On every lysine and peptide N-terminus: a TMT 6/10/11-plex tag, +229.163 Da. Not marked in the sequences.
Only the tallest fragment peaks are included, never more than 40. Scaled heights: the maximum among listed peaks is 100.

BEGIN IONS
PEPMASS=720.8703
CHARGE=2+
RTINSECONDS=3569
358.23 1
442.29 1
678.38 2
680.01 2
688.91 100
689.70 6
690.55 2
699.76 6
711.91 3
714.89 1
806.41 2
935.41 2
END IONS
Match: QATFEEM[Oxidation]IAR
Chance of being right: 90%
Other candidates: none
PTMs: oxidation on M7
Theoretical neutral mass: 1439.7282 Da
Precursor error: -1.5 ppm
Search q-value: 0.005
Precursor neutral mass: 1439.726 Da
Explained peaks: 711.91 [precursor-H2O(2+)], 806.41 [b(5)], 935.41 [b(6)], 358.23 [b(1)]

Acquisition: Digestion of the proteins employed trypsin. Acquisition: CID on Orbitrap Fusion Lumos. Low-resolution MS/MS; allow 0.5 m/z on fragment masses.